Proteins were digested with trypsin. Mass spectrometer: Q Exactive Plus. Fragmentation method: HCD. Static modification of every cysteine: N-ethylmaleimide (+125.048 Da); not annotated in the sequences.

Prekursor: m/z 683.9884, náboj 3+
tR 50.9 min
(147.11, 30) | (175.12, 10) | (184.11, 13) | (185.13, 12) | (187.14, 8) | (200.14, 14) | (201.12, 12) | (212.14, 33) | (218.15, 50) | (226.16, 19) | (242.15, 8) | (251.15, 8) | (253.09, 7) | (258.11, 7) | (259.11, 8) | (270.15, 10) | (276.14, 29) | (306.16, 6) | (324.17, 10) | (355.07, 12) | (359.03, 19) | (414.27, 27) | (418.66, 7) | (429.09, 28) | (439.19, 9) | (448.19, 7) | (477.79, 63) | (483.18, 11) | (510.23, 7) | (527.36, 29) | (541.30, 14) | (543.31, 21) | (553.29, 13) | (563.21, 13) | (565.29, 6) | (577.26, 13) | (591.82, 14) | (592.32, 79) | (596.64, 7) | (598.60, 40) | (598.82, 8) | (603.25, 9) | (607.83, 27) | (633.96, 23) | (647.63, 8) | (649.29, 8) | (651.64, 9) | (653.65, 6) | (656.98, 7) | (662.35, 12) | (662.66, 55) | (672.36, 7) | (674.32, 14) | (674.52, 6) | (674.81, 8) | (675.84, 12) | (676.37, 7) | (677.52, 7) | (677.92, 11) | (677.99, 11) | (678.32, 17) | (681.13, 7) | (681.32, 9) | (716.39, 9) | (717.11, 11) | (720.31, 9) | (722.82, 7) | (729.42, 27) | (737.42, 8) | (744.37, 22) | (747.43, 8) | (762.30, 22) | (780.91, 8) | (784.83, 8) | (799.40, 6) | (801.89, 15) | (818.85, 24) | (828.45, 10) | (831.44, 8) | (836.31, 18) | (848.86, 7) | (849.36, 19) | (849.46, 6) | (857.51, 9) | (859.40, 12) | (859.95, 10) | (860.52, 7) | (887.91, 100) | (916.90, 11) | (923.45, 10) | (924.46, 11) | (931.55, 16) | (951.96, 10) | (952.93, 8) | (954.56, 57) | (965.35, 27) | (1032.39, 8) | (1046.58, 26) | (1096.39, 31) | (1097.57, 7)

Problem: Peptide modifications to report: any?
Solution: Yes. What should be reported: oxidation on M1.

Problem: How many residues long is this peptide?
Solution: 19 amino acid residues.

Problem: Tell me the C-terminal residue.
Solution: Lysine, i.e. K.

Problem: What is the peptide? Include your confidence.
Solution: M[Oxidation]KGDDGTDEMPKSDLPVAK
P(correct): 99%

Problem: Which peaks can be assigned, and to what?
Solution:
887.91 y17^2+
477.79 y9^2+
954.56 y9
662.66 prec-64^3+
218.15 y2
212.14 b2-64
1096.39 b10
147.11 y1
527.36 y5
276.14 b2
414.27 y4
607.83 y11^2+
965.35 b9
729.42 y7
818.85 b15^2+
744.37 y14^2+
762.30 b14^2+
543.31 y10^2+
226.16 internal-PK
836.31 b8
678.32 prec-17^3+
801.89 y15^2+
200.14 y2-18
541.30 internal-PKSDL
563.21 b5
859.40 y16^2+
201.12 y2-17
677.99 prec-18^3+
916.90 b17^2+
483.18 b9^2+
951.96 y18^2+
857.51 y8
1032.39 b10-64
259.11 b2-17
598.82 y11-18^2+
448.19 b4
418.66 b8^2+